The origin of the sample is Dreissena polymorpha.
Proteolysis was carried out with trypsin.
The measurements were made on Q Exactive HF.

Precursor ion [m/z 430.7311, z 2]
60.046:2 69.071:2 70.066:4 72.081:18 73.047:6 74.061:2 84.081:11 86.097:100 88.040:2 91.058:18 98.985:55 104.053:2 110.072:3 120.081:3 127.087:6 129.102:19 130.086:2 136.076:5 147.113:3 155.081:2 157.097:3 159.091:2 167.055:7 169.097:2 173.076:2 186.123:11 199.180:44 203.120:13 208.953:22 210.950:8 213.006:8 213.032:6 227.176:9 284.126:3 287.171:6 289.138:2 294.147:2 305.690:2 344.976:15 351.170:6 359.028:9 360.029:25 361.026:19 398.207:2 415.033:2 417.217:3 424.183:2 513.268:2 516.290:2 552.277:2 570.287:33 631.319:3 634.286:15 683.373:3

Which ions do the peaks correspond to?
147.113 y1 +K, 294.147 y2 +M(ox), 351.170 y3 +G, 289.138 y5(2+) +PE, 634.286 y6 +G, 227.176 b2 +II, 129.102 y1-18, 130.086 y1-17, 287.171 y3-64, 513.268 y5-64, 570.287 y6-64, 683.373 y7-64, 199.180 a2, 284.126 internal GPE, 70.066 imm(P), 84.081 imm(K-17), 86.097 imm(L/I), 104.053 imm(M)

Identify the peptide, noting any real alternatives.
IIGPEGM(ox)K
Confidence: confident
Lower-ranked matches: none in contention

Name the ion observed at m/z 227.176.
The ion b2 gives the peak at m/z 227.176; it corresponds to the first 2 residues (II), charge 1+.

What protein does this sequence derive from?
Peroxidasin (DPMN_039541, A0A9D4CW58), residues 584 to 591 (shared; other genes: 2).

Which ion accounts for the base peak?
m/z 86.097: imm(L/I), the immonium ion of leucine or isoleucine.